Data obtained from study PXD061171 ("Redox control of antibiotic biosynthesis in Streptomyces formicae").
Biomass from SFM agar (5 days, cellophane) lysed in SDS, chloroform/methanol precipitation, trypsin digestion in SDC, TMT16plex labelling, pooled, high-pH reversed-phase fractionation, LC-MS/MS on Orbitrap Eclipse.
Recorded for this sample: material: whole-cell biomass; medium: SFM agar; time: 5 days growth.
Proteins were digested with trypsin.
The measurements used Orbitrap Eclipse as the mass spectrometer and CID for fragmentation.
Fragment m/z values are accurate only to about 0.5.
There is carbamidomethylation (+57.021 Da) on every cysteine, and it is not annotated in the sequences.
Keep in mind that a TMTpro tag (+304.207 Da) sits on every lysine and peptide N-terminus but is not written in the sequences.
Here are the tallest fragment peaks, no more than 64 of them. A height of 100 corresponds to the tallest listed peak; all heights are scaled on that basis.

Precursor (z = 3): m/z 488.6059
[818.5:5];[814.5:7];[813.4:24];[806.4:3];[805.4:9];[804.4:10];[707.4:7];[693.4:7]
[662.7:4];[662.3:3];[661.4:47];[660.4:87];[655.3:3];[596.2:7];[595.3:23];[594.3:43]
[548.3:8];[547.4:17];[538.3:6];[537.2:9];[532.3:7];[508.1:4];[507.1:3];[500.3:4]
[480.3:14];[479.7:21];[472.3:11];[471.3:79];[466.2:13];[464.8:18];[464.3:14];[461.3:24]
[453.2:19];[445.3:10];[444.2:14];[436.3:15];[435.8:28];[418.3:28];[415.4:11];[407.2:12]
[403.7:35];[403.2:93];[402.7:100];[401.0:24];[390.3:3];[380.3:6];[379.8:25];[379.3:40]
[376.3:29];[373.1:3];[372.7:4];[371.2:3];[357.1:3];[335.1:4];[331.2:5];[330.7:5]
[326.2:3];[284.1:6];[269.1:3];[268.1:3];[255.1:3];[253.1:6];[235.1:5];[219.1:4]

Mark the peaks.
y_7^2: 402.7
b_3: 660.4
b_3+i: 661.4
y_5: 594.3
b_4^2: 379.3
b_1: 418.3
b_5^2: 435.8
b_2: 547.4
b_6^2: 464.3
y_3: 466.2
y_7: 804.4
y_4: 537.2
b_2+i: 548.3
y_6: 707.4
y_2: 335.1
a_1: 390.3

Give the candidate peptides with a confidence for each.
  LEIPLGAMCR | 99%

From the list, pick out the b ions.
b1, b2, b3, b4, b5 and b6.

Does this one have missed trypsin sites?
No, none.

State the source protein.
Aminopeptidase N (pepN, A0ABY3WRD1), residues 229 to 238; the same sequence is also encoded elsewhere (other genes: 1).